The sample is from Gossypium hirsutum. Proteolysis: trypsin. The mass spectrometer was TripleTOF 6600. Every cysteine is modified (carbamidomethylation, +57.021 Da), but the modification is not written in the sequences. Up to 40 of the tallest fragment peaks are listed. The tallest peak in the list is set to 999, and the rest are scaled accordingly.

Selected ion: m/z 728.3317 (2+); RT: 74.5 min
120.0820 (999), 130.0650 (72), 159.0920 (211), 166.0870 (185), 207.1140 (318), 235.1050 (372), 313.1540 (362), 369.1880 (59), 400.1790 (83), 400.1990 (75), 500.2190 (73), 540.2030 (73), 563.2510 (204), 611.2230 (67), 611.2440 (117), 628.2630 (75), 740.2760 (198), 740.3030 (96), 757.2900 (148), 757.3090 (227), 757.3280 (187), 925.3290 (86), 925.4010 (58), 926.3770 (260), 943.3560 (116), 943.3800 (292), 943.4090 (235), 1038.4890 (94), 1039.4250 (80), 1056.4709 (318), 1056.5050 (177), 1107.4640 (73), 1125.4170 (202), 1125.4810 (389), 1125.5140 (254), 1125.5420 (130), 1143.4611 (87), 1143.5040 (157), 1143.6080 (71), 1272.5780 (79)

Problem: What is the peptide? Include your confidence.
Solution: QAGNEGAEWISFF (99%)

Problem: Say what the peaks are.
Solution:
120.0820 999 Imm-F
130.0650 72 unknown
159.0920 211 Imm-W
166.0870 185 y1+
207.1140 318 int SF-CO
235.1050 372 int SF
313.1540 362 y2+
369.1880 59 unknown
400.1790 83 y3+
400.1990 75 unknown
500.2190 73 b5+
540.2030 73 b6-NH3+
563.2510 204 unknown
611.2230 67 unknown
611.2440 117 b7-NH3+
628.2630 75 b7+
740.2760 198 b8-NH3+
740.3030 96 unknown
757.2900 148 unknown
757.3090 227 b8+
757.3280 187 unknown
925.3290 86 unknown
925.4010 58 unknown
926.3770 260 b9-NH3+
943.3560 116 unknown
943.3800 292 b9+
943.4090 235 unknown
1038.4890 94 unknown
1039.4250 80 unknown
1056.4709 318 b10+
1056.5050 177 unknown
1107.4640 73 unknown
1125.4170 202 unknown
1125.4810 389 b11-H2O+
1125.5140 254 unknown
1125.5420 130 unknown
1143.4611 87 unknown
1143.5040 157 b11+
1143.6080 71 unknown
1272.5780 79 b12-H2O+

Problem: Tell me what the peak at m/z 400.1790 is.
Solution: The ion observed at m/z 400.1790 is y3+. It represents the last 3 residues (SFF), charge 1+.